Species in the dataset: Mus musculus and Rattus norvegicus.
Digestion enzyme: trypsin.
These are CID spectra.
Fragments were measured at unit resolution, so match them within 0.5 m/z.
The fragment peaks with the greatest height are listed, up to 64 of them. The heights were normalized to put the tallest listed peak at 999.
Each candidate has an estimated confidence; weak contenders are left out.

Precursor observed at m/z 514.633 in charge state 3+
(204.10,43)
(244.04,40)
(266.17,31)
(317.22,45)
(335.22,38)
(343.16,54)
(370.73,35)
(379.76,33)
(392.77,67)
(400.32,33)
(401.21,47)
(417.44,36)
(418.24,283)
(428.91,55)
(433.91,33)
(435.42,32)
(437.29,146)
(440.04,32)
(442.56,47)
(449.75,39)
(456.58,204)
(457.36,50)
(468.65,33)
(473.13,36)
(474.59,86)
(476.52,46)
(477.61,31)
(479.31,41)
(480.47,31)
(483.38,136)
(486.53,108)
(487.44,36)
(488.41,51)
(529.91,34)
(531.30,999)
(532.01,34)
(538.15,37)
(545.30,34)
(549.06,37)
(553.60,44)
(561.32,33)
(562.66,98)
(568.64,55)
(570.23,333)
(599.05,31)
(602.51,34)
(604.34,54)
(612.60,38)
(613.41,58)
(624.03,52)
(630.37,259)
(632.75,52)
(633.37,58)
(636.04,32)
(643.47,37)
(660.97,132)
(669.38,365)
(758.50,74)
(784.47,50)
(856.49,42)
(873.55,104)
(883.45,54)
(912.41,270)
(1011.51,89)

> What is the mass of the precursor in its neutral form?
The value is 1540.877 Da, the product of (m/z − 1.00728) and 3.

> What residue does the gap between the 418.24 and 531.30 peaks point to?
Measured gap 113.06 versus residue mass 113.08: a match to leucine or isoleucine (L/I).

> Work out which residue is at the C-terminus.
Lysine (K).

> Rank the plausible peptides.
KVNDIVDQVITIGK (confidence 0.99)

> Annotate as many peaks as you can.
531.30 y5; 669.38 b6; 570.23 b5; 418.24 y4; 912.41 b8; 630.37 y6; 456.58 b8++; 437.29 y8++; 660.97 b12-H2O++; 486.53 y9++; 873.55 y8; 562.66 b10++; 1011.51 b9; 758.50 y7; 392.77 b7++; 784.47 b7; 401.21 y4-NH3; 317.22 y3; 204.10 y2; 379.76 y7++

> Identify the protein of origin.
Glutamate receptor 2 (Gria2, P23819, Mus musculus), residues 215 to 228; it is shared, with other genes numbering 1.

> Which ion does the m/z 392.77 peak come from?
That's b7++ at m/z 392.77, in other words the first 7 residues (KVNDIVD), charge 2+.